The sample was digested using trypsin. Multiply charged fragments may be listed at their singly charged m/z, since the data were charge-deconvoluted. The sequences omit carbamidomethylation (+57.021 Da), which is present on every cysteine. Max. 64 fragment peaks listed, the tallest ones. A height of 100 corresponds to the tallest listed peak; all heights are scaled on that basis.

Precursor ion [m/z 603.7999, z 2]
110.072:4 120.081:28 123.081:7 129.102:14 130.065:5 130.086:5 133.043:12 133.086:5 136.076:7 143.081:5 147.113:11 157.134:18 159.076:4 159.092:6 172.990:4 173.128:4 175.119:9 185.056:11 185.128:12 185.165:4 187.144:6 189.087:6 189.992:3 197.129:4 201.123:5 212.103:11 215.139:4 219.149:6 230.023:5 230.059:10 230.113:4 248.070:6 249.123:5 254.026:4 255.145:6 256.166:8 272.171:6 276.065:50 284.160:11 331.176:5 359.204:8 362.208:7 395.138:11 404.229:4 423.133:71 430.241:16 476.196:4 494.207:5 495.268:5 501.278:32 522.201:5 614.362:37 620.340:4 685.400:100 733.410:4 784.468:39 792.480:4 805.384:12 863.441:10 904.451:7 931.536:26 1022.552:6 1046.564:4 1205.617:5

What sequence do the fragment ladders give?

The precursor m/z of 603.7999 at charge 2+ translates to a neutral mass of 1205.585 Da.

From the C-terminus, the y series, with water plus one proton (19.018) as its origin:
y1 175.119: +156.101 = R
y2 272.171: +97.052 = P
y3 359.204: +87.033 = S
y4 430.241: +71.037 = A
y5 501.278: +71.037 = A
y6 614.362: +113.084 = L/I
y7 685.400: +71.038 = A
y8 784.468: +99.068 = V
y9 931.536: +147.068 = F
y10 1046.564: +115.028 = D
Remainder from the last y ion to MH+: 160.03 = C(+57.02)

b series, reading in from the N-terminus, initial value a proton (1.007):
b2 276.065: +275.058 = a gap that could be C(+57.02) + D
b3 423.133: +147.068 = F
b4 522.201: +99.068 = V

Result: CDFVALAASPR, 1205.586 Da (calculated). Caveat: nothing in these steps tells L from I.

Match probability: 99%
Peaks accounted for: y7 685.400, b3 423.133, b2 276.065, y8 784.468, y6 614.362, y5 501.278, imm F 120.081, y9 931.536, int(AL-CO) 157.134, y4 430.241, int(AL) 185.128, a1 133.043, a3 395.138, int(AAS-H2O) 212.103, y1 175.119, y3 359.204, int(ALA) 256.166, y2-NH3 255.145, a2 248.070, y2 272.171, a4 494.207, int(AA) 143.081, b4 522.201, y10 1046.564, int(AS) 159.076, int(AAS) 230.113